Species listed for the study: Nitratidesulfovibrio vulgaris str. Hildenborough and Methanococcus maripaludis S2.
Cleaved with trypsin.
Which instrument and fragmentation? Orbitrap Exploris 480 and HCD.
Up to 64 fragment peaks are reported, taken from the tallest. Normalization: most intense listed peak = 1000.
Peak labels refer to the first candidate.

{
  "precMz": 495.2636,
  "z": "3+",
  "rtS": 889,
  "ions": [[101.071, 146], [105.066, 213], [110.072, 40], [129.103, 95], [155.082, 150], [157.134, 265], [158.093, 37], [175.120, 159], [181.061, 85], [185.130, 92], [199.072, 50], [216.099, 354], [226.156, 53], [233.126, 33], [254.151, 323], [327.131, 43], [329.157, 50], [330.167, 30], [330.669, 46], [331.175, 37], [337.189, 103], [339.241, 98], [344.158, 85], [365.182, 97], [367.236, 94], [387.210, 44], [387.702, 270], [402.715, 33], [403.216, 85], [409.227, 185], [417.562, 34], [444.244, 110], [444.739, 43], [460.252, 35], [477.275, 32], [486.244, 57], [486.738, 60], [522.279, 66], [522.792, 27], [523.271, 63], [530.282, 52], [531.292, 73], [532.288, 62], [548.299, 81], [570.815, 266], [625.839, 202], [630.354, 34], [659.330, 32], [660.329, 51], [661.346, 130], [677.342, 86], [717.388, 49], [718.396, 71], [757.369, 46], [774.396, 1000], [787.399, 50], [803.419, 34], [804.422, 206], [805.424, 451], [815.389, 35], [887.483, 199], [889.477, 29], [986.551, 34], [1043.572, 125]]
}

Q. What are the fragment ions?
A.
175.120	y1 +R
548.299	y4 +NMK
677.342	y5 +E
774.396	y6 +P
387.702	y6^2
887.483	y7 +L
444.244	y7^2
986.551	y8 +V
1043.572	y9 +G
570.815	y10^2 +P
216.099	b2 +SQ
344.158	b3 +Q
158.093	y1-17
659.330	y5-18
330.167	y5-18^2
757.369	y6-17
625.839	y11-18^2
199.072	b2-17
327.131	b3-17
155.082	internal PG
254.151	internal PGV
367.236	internal PGVL
101.071	imm Q

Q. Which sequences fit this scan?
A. {"SQQPGVLPENMKR": "99%"}